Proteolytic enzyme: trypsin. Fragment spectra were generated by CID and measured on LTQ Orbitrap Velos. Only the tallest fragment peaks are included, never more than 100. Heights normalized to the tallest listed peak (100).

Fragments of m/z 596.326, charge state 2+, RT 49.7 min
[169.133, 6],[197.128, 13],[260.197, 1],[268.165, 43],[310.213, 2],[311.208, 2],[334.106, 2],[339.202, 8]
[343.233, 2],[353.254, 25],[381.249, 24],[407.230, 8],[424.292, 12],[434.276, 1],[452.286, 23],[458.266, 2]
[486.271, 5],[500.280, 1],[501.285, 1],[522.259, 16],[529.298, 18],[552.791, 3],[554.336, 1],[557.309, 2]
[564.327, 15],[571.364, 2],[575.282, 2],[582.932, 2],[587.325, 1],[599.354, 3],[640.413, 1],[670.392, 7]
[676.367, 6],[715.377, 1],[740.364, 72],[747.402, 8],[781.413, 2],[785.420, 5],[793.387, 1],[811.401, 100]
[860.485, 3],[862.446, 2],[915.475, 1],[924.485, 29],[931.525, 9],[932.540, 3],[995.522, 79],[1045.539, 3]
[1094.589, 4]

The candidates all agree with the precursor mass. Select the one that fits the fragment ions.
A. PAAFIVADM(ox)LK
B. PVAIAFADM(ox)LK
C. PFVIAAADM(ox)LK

B; PVAIAFADM(ox)LK. Matches (b and y ions) = 9 for A, 16 for B and 8 for C.

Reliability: 0.99
Labelled peaks:
mz,ion
811.401,y7
995.522,y9
740.364,y6
268.165,b3
924.485,y8
353.254,a4
381.249,b4
452.286,b5
529.298,y5-64
522.259,y4
564.327,parent-64(2+)
197.128,b2
424.292,a5
931.525,y9-64
747.402,y7-64
407.230,y3
670.392,b7
676.367,y6-64
169.133,a2
785.420,b8
1094.589,y10
1045.539,b10
860.485,y8-64
599.354,b6
571.364,a6
343.233,y3-64
334.106,internal ADM(ox)
575.282,y5-18
587.325,parent-18(2+)
260.197,y2
793.387,y7-18
434.276,b5-18